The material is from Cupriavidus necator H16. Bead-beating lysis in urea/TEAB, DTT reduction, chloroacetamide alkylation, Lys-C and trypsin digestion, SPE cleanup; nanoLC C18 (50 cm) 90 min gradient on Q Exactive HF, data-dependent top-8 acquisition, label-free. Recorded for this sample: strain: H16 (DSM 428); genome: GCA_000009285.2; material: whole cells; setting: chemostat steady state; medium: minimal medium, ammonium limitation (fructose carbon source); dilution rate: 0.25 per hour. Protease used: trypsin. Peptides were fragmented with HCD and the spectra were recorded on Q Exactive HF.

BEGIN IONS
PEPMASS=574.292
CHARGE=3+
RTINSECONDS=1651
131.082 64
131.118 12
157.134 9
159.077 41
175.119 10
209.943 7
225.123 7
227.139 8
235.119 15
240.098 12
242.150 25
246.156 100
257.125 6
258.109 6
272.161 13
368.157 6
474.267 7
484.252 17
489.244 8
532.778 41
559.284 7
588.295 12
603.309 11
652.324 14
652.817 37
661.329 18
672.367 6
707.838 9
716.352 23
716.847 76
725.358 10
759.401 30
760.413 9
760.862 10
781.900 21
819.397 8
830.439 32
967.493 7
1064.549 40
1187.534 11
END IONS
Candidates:
#1 SALQQEPHAGVEIDAR (very strong, 99%)
Formula: C72H117N23O26 | Theoretical neutral mass: 1719.8540 Da | Intensity explained: 85% | Bond coverage: 11 of 15 | Species: Cupriavidus necator | Measured neutral mass: 1719.854 Da | Order not fixed by the main ion series: S1-A2, Q5-E6, G10-V11, I13-D14
Peak identities: 175.119 [y1 +R], 246.156 [y2 +A], 474.267 [y4 +ID], 603.309 [y5 +E], 759.401 [y7 +GV], 830.439 [y8 +A], 967.493 [y9 +H], 484.252 [y9^2], 1064.549 [y10 +P], 532.778 [y10^2], 661.329 [y12^2 +QE], 725.358 [y13^2 +Q], 781.900 [y14^2 +L], 159.077 [b2 +SA], 272.161 [b3 +L], 588.295 [y11-18^2], 652.324 [y12-18^2], 652.817 [y12-17^2], 716.352 [y13-18^2], 716.847 [y13-17^2], 131.082 [a2], 235.119 [int. PH], 240.098 [int. QE-18], 242.150 [int. LQ], 257.125 [int. QQ], 258.109 [int. QE]